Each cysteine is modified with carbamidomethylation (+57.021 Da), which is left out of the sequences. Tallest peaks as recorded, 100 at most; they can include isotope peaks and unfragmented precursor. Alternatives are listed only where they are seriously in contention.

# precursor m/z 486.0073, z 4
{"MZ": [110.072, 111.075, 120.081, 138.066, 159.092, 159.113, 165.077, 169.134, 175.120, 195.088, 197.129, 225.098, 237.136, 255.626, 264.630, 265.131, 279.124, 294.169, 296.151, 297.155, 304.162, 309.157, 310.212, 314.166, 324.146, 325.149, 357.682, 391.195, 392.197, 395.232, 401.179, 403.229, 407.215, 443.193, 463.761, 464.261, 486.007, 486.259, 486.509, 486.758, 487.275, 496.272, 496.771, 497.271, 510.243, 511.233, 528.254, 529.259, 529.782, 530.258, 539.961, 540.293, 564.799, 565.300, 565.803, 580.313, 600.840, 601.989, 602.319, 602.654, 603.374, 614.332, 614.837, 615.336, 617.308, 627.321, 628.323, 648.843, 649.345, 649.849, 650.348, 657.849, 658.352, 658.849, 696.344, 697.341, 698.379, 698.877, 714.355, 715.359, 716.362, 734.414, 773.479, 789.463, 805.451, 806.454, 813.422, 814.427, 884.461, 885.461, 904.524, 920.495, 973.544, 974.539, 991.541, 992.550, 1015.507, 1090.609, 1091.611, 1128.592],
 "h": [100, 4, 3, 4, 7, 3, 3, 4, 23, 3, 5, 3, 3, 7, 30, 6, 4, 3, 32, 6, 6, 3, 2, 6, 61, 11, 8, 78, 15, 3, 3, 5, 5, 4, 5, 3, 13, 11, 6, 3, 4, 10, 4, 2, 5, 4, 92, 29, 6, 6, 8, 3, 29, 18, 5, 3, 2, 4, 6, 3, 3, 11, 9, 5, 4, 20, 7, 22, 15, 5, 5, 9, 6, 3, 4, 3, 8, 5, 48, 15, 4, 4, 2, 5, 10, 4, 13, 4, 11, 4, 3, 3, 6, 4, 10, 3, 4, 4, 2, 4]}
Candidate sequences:
1. HWHRPVLMAVSVHSER, high, 99%
Modifications: none
Calculated monoisotopic mass: 1939.9952 Da
Cleavages seen: 14 of 15
Protein: Epithelial sodium channel subunit delta (SCNN1D, P51172)
Position in protein: 274-289
Measured neutral mass: 1940.000 Da
Assignments: 110.072 [H immonium] | 528.254 [y4] | 391.195 [y3] | 324.146 [b2] | 714.355 [b5] | 296.151 [a2] | 264.630 [y4^2] | 529.259 [y4 13C] | 564.799 [b9^2] | 175.120 [y1] | 648.843 [b11-H2O^2] | 627.321 [y5] | 565.300 [b9^2 13C] | 649.345 [b11-H2O^2 13C] | 392.197 [y3 13C] | 715.359 [b5 13C] | 813.422 [b6] | 486.007 [p^4] | 486.259 [p^4 13C] | 884.461 [y8] | 325.149 [b2 13C] | 614.332 [b10^2] | 657.849 [b11^2] | 614.837 [b10^2 13C] | 539.961 [y14^3] | 357.682 [b5^2] | 698.379 [b12-H2O^2] | 159.092 [W immonium] | 255.626 [y4-H2O^2] | 628.323 [y5 13C] | 658.352 [b11^2 13C] | 297.155 [a2 13C] | 486.509 [p^4 13C2] | 314.166 [y5^2] | 304.162 [y2] | 530.258 [y4 13C2] | 265.131 [y4^2 13C] | 602.319 [y15^3 13C] | 565.803 [b9^2 13C2] | 649.849 [b11-H2O^2 13C2] | 510.243 [y4-H2O] | 197.129 [internal PV] | 615.336 [b10^2 13C2] | 463.761 [b7^2] | 698.877 [b12-H2O^2 13C] | 407.215 [b6^2] | 650.348 [b11-H2O^2 13C3] | 716.362 [b5 13C2] | 1015.507 [y9] | 885.461 [y8 13C] | 443.193 [b3-H2O] | 814.427 [b6 13C] | 696.344 [b5-H2O] | 1128.592 [b9] | 617.308 [b4] | 601.989 [y15^3] | 511.233 [y4-NH3] | 111.075 [H immonium 13C] | 169.134 [internal PV-CO] | 225.098 [internal HS] | 540.293 [y14^3 13C] | 658.849 [b11^2 13C2] | 309.157 [b4^2] | 464.261 [b7^2 13C] | 602.654 [y15^3 13C2] | 486.758 [p^4 13C3] | 237.136 [internal VH] | 294.169 [internal HR] | 310.212 [internal PVL]

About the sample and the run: The origin of the sample is Homo sapiens. Cleavage enzyme: trypsin. Fragmentation = HCD.